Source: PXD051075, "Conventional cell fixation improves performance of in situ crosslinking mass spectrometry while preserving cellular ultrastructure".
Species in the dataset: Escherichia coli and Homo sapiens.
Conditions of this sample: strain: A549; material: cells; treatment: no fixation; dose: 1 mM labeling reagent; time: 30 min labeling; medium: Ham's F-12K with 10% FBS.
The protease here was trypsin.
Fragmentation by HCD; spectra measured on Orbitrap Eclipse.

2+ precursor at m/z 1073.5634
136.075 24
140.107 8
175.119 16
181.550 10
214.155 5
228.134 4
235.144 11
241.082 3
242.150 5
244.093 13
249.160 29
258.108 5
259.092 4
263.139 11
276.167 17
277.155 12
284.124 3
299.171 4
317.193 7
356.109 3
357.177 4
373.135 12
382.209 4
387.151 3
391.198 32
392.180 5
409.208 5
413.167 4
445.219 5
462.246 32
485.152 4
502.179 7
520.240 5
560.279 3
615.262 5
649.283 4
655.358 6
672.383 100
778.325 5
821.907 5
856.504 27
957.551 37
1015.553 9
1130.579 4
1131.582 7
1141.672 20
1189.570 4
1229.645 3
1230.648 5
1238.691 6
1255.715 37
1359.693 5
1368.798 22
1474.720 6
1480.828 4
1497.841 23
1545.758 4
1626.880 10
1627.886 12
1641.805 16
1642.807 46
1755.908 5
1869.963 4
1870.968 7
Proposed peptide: YIDQEELNK(prop)TK(prop)PIWTR
Match probability: 90%
Close rivals: -
Modifications: propionylation on K9 and propionylation on K11
Monoisotopic mass: 2145.1106 Da
Precursor error: +0.8 ppm
Share of listed intensity explained: 69%
Backbone bonds with an ion: 13 of 15
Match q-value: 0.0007
Neutral mass: 2145.112 Da
Residues whose order the peaks leave open: Y1-I2, P12-I13
What each peak is: 672.383 (y5), 1255.715 (y9), 957.551 (y7), 462.246 (y3), 249.160 (a2), 856.504 (y6), 136.075 (immonium Y), 1497.841 (y11), 1368.798 (y10), 1141.672 (y8), 276.167 (y2), 175.119 (y1), 244.093 (int DQ), 277.155 (b2), 1627.886 (y12 isotope), 373.135 (int DQE), 1626.880 (y12), 502.179 (int DQEE), 1870.968 (b14), 1238.691 (y9-NH3), 655.358 (y5-NH3), 258.108 (int QE), 392.180 (b3), 778.325 (b6), 520.240 (b4), 445.219 (y3-NH3), 649.283 (b5), 259.092 (int EE), 357.177 (int IDQ), 1869.963 (y14), 1189.570 (b9), 299.171 (int NK(prop)), 228.134 (int LN), 387.151 (int QEE), 241.082 (int EE-H2O)